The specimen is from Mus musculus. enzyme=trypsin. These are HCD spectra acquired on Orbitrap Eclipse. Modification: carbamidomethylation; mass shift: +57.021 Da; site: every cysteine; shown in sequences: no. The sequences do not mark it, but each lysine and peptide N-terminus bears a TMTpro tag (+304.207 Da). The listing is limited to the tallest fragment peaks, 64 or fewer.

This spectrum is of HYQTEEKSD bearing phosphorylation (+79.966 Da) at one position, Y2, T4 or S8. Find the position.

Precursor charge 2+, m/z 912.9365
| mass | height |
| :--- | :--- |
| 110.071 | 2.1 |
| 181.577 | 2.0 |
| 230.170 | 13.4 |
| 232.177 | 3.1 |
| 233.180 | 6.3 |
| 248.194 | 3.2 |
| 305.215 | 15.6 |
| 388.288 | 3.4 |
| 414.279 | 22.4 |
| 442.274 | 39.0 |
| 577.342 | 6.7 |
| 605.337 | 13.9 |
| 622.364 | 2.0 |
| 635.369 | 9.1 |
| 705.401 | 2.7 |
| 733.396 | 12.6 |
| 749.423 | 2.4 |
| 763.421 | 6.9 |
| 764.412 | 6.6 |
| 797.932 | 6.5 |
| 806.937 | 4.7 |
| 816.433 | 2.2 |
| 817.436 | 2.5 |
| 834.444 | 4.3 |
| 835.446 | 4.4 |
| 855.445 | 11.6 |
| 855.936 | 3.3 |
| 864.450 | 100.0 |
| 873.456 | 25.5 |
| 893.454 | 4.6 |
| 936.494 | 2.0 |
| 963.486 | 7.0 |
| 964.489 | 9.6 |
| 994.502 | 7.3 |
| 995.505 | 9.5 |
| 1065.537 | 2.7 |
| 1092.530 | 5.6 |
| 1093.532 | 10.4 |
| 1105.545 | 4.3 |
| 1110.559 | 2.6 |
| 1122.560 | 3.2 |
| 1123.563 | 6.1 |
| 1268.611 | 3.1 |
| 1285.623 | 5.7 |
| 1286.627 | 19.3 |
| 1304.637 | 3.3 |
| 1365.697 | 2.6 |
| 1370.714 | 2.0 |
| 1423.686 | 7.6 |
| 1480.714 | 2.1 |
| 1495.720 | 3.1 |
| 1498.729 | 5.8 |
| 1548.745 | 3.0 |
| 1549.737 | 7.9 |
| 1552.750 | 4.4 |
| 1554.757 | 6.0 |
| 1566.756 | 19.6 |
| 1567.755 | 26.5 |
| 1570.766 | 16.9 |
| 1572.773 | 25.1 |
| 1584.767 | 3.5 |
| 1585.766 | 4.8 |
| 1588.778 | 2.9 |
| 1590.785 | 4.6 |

b4 at 834.444, b5 at 963.486 and b6 at 1092.530: consistent with S8, not with T4. The signal assigned to b2 at 605.337, b3 at 733.396 and b5 at 963.486 is compatible with S8 and not with Y2. Modified at S8: HYQTEEKS(+79.97)D.

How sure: 0.99
Peak assignments: 110.071 (immonium H), 305.215 (intact tag), 414.279 (a1), 442.274 (b1), 577.342 (a2), 605.337 (b2), 635.369 (y3-H3PO4), 705.401 (a3), 733.396 (b3), 764.412 (y4-H3PO4), 816.433 (b4-H2O), 834.444 (b4), 835.446 (b4 isotope), 893.454 (y5-H3PO4), 963.486 (b5), 994.502 (y6-H3PO4), 1092.530 (b6), 1122.560 (y7-H3PO4), 1285.623 (y8-H3PO4)